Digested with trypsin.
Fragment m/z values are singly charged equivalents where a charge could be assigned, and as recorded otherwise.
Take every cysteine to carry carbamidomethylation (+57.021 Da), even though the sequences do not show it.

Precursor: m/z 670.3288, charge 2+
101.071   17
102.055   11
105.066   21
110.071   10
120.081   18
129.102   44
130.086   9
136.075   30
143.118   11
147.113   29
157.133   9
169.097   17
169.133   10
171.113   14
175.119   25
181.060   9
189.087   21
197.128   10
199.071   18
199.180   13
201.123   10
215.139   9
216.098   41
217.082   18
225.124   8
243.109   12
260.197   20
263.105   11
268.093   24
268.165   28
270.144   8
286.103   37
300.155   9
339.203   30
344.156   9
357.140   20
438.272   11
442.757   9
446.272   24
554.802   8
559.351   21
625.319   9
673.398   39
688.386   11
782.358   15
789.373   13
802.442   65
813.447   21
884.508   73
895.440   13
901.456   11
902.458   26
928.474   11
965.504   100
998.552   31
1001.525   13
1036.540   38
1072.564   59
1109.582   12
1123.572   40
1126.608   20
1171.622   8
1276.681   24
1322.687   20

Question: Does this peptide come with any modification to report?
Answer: No modifications to list.

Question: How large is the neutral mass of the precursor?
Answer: The value is 1338.643 Da, the product of (m/z − 1.00728) and 2.

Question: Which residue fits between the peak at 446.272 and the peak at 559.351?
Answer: The distance between the peaks is 113.079, which fits the residue mass of leucine or isoleucine (L/I), 113.084.

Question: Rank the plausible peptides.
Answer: DTSAYENLSALR
Chance of being right: 99%

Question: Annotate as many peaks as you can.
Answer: 102.055 -> Imm-E, 136.075 -> Imm-Y, 175.119 -> y1, 189.087 -> a2, 199.071 -> b2-H2O, 217.082 -> b2, 286.103 -> b3-H2O, 357.140 -> b4-H2O, 446.272 -> y4, 559.351 -> y5, 673.398 -> y6, 802.442 -> y7, 965.504 -> y8, 1036.540 -> y9, 1123.572 -> y10

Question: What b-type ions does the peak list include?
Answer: b2.

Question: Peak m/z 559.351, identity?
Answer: The m/z 559.351 peak is y5, meaning the last 5 residues (LSALR), charge 1+.

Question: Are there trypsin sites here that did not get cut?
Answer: None.